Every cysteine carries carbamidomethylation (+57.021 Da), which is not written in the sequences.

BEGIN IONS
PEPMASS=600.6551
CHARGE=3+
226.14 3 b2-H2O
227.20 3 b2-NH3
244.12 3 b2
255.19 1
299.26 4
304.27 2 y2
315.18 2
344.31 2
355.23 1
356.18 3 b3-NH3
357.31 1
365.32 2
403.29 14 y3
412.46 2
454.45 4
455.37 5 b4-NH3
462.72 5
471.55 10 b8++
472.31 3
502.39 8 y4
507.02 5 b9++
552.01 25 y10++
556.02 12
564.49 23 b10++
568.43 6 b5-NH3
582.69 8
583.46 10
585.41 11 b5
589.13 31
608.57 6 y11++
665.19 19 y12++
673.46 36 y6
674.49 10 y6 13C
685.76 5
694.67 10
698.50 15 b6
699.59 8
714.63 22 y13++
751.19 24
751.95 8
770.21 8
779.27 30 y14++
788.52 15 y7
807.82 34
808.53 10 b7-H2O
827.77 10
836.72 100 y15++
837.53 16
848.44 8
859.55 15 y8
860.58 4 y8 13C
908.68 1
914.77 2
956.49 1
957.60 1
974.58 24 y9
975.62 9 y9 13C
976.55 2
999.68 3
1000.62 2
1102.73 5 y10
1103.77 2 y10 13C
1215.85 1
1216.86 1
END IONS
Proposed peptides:
* KDEVIIKDADGNVVER, 99%
Theoretical neutral mass: 1798.9425 Da; Error: +0.5 ppm; Explained intensity: 65%; Measured neutral mass: 1798.943 Da

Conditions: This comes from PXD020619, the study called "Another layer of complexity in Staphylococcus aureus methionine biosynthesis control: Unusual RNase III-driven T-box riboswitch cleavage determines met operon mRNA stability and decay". Taxonomy: Staphylococcus aureus subsp. aureus str. Newman. Experimental condition: strain: Newman; material: cells; medium: chemically defined medium without methionine; treatment: methionine addition after methionine deprivation; dose: 10 mM methionine. Protease used: trypsin. Fragments were measured at unit resolution, so match them within 0.5 m/z.